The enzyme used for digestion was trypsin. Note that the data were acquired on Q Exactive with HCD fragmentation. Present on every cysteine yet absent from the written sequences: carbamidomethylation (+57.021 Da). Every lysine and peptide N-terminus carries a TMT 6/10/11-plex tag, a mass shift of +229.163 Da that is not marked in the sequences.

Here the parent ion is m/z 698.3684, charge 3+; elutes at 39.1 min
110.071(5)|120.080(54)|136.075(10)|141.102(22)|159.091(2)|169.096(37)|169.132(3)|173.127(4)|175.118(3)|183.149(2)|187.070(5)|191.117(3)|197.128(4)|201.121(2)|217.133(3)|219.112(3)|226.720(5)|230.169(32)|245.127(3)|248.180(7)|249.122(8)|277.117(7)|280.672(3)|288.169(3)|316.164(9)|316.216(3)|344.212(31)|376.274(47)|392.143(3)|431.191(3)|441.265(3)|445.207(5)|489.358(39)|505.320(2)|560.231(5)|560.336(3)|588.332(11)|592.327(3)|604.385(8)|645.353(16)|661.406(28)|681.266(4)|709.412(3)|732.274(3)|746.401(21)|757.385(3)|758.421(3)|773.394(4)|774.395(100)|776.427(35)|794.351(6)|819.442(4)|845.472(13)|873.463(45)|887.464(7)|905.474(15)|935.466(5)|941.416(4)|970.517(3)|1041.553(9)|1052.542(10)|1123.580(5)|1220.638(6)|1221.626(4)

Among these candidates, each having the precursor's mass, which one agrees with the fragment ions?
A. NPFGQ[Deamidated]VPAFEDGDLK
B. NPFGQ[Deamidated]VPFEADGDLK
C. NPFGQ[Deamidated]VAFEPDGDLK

The answer is NPFGQ[Deamidated]VPAFEDGDLK, option A. Matched b and y ion counts: 17 for A, 14 for B and 12 for C.

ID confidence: 99%
Interpreted peaks: [(120.080, "F immonium"), (141.102, "PA-CO internal"), (169.096, "PA internal"), (169.132, "VP-CO internal"), (187.070, "GQ[Deamidated] internal"), (191.117, "AF-CO internal"), (197.128, "VP internal"), (217.133, "PF-CO internal"), (219.112, "AF internal"), (230.169, "intact tag"), (245.127, "PF internal"), (249.122, "FE-CO internal"), (277.117, "FE internal"), (316.164, "PAF internal"), (316.216, "a1"), (344.212, "b1"), (376.274, "y1"), (392.143, "FED internal"), (431.191, "PFGQ[Deamidated] internal"), (441.265, "b2"), (445.207, "PAFE internal"), (489.358, "y2"), (560.231, "PAFED internal"), (560.336, "a3"), (588.332, "b3"), (604.385, "y3"), (645.353, "b4"), (661.406, "y4"), (746.401, "a5"), (758.421, "y5-H2O"), (774.395, "b5"), (776.427, "y5"), (845.472, "a6"), (873.463, "b6"), (887.464, "y6-H2O"), (905.474, "y6"), (970.517, "b7"), (1041.553, "b8"), (1052.542, "y7"), (1123.580, "y8"), (1220.638, "y9"), (1221.626, "y9 M+1")]